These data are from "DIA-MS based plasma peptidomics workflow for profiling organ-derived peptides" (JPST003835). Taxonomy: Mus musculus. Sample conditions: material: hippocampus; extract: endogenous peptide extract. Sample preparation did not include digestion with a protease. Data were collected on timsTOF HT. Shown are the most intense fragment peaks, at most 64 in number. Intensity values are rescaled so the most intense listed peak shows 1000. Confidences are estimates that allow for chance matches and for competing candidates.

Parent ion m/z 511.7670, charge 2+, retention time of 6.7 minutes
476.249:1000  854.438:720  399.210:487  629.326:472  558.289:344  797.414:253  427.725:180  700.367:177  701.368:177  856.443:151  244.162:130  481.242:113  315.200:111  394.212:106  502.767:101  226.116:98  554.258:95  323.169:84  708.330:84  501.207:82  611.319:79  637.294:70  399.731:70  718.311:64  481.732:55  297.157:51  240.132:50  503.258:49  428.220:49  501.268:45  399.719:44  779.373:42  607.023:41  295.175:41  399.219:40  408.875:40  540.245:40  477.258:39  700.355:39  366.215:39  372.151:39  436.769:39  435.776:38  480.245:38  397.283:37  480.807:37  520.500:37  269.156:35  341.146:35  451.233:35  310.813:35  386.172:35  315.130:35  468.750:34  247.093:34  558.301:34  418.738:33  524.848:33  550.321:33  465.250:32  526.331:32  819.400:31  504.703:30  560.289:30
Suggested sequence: APGPAAGGEAPK
Conf.: very strong, 99%
Not ruled out: -
Elemental formula: C44H71N13O15; Cleavages seen: 9 of 11; From protein: Brain acid soluble protein 1 (Basp1, Q91XV3); Position in protein: 112-123; Taxon: Mus musculus; Neutral mass: 1021.519 Da; Stretches of unproven order: G8-E9, P11-K12
Peak assignments: b3 (226.116), y2 (244.162), a4 (295.175), internal GPAA (297.157), internal AGGE (315.130), y3 (315.200), b4 (323.169), a5 (366.215), b5 (394.212), y9^2 (399.210), y10^2 (427.725), internal PGPAAG (451.233), b6 (465.250), y11^2 (476.249), y5 (501.268), precursor-18^2 (502.767), precursor-17^2 (503.258), y6 (558.289), y7-18 (611.319), y7 (629.326), y8 (700.367), b9 (708.330), b10 (779.373), y9 (797.414), y10 (854.438)